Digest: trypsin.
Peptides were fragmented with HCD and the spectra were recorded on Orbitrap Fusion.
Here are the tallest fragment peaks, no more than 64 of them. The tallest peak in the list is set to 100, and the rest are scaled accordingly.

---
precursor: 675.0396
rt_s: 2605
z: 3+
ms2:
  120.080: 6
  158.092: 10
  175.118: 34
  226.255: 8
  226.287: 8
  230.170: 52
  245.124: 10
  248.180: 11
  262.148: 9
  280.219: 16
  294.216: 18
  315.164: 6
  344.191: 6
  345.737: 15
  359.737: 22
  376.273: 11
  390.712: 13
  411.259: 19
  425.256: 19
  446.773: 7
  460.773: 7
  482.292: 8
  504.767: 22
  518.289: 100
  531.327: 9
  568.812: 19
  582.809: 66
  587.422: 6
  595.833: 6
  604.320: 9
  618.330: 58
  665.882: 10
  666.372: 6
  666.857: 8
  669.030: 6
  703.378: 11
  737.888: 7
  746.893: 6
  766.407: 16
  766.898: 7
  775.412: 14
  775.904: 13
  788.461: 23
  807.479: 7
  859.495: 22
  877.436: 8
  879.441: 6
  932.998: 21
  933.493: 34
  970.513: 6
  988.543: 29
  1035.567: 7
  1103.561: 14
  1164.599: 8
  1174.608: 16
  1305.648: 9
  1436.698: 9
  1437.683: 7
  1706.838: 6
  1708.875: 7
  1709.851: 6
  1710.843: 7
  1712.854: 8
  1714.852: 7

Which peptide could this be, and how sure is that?
[+229.1629]-K[+229.1629]MMADEALGSGLVSR
Estimated probability: 99%

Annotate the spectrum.
y1: 175.118
y2: 262.148
y5: 531.327
y8: 788.461
y9: 859.495
y10: 988.543
y11: 1103.561
y12: 1174.608
y13: 1305.648
y14: 1436.698
b1: 587.422
b1^2: 294.216
b2^2: 359.737
b3^2: 425.256
b4^2: 460.773
b5: 1035.567
b5^2: 518.289
b6: 1164.599
b6^2: 582.809
b7^2: 618.330
b9^2: 703.378
b10^2: 746.893
b11^2: 775.412
y1-NH3: 158.092
y2-NH3: 245.124
y3-NH3: 344.191
y10-H2O: 970.513
b8-NH3^2: 666.372
b10-H2O^2: 737.888
b11-H2O^2: 766.407
b11-NH3^2: 766.898
prec-H2O^3: 669.030
int(LGSG): 315.164
whole tag: 230.170

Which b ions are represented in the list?
b1, b2, b3, b4, b5, b6, b7, b9, b10 and b11.

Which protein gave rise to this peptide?
Delta(3,5)-Delta(2,4)-dienoyl-CoA isomerase, mitochondrial (ECH1, Q13011), residues 231 to 245.

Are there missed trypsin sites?
Missed sites: 1, after K1.

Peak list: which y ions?
y1, y2, y5, y8, y9, y10, y11, y12, y13 and y14.